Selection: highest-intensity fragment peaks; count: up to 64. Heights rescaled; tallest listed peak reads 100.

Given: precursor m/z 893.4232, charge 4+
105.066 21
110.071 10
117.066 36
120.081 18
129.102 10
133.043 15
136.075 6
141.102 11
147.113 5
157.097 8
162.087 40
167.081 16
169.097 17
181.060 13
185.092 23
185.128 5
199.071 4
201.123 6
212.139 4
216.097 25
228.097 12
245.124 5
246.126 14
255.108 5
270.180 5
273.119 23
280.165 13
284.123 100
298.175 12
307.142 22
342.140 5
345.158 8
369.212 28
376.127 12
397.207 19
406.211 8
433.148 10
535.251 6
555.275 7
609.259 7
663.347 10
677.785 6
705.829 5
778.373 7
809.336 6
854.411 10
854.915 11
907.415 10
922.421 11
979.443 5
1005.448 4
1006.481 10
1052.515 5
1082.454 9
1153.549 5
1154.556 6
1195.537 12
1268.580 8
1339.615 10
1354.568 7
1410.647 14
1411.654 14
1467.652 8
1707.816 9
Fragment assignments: y1 +K 147.113, y2 +C[+57.0215] 307.142, y3 +V 406.211, y4 +E 535.251, y5 +K 663.347, y6 +D 778.373, y7 +E 907.415, y8 +V 1006.481, y9 +F 1153.549, y10 +D 1268.580, y11 +A 1339.615, y12 +A 1410.647, y12++ 705.829, y15 +PSI 1707.816, y15++ 854.411, y19++ 1052.515, b2 +SQ 216.097, b3 +C[+57.0215] 376.127, b11 1354.568, b11++ 677.785, b12 +I 1467.652, y1-H2O 129.102, b2-NH3 199.071, internal LPS-H2O 280.165, internal PAD 284.123, internal LPS 298.175, internal C[+57.0215]LA 345.158, internal PSIA 369.212, internal IPAD 397.207, internal PSIAAD 555.275, immonium H 110.071, immonium F 120.081, immonium C(cam) 133.043, y15++ 13C 854.915, y9 13C 1154.556, y12 13C 1411.654
Assignment: SQC[+57.0215]LAEIEH[+57.0215]DNIPADLPSIAADFVEDKEVC[+57.0215]K
Posterior probability: 25%
Alternatives: [+57.0215]-SQC[+57.0215]LAEIEHDNIPADLPSIAADFVEDKEVC[+57.0215]K (confidence 15%); SQC[+57.0215]LAE[+57.0215]IEHDNIPADLPSIAADFVEDKEVC[+57.0215]K (confidence 10%); SQC[+57.0215]LAEIE[+57.0215]HDNIPADLPSIAADFVEDKEVC[+57.0215]K (confidence 10%)

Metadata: Species: Rattus norvegicus. Recorded for this sample: method: nanoLC-MS/MS, data-dependent acquisition, label-free. Proteins were cut into peptides with trypsin.